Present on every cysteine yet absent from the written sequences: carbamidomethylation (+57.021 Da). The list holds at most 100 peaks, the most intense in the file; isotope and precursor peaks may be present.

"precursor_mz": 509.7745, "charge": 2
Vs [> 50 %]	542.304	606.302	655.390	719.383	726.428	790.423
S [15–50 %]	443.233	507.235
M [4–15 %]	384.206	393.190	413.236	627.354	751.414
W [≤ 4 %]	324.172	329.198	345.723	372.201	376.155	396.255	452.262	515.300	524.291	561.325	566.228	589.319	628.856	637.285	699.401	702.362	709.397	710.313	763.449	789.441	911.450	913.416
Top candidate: DLAIVNAM(+15.99)R (very high)
Mods: oxidation on M8
Chemical formula: C42H75N13O14S
Monoisotopic mass: 1017.5277 Da
Mass error: +6.6 ppm
Share of listed intensity explained: 87%
Bond coverage: 6 of 8
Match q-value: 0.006
Residues the ladder does not order: A7-R9
Fragment annotation:
393.19	y3
507.24	y4
606.30	y5
719.38	y6
790.42	y7
452.26	y8^2
413.24	b4
443.23	y4-CH4SO
542.30	y5-CH4SO
655.39	y6-CH4SO
702.36	y6-NH3
726.43	y7-CH4SO

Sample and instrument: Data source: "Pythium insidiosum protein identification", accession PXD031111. The material is from Pythium sp. PV So7. The sample: strain: Pi-S; material: cell-free culture filtrate; medium: Sabouraud dextrose broth; time: 7 days; treatment: 25 °C (ambient temperature). The sample was digested using trypsin. Run on Bruker Daltonics micrOTOF series.